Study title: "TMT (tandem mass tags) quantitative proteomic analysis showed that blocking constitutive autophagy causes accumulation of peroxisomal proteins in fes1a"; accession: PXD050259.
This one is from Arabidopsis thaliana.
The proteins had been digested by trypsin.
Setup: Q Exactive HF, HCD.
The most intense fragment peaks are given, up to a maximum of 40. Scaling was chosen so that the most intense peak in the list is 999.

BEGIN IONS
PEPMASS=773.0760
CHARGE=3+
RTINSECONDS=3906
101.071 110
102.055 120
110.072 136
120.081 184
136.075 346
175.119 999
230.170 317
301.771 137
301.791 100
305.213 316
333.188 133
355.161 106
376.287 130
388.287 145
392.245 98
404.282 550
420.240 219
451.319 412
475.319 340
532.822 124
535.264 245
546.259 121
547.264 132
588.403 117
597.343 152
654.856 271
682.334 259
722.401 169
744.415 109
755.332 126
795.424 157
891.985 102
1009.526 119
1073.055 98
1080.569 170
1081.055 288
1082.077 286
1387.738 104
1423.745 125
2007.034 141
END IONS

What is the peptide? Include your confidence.
[TMTpro]-DDFIVDDEGLK[TMTpro]ETGR [0.99]

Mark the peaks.
175.119 y1 +R | 333.188 y3 +TG | 532.822 y7++ | 597.343 y8++ +E | 654.856 y9++ +D | 1423.745 y10 +D | 891.985 y13++ +FIV | 420.240 b1 +[TMTpro]-D | 535.264 b2 +D | 682.334 b3 +F | 795.424 b4 +I | 1009.526 b6 +VD | 392.245 a1 | 102.055 immonium E | 120.081 immonium F | 305.213 tag ion

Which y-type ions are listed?
y1, y3, y7, y8, y9, y10 and y13.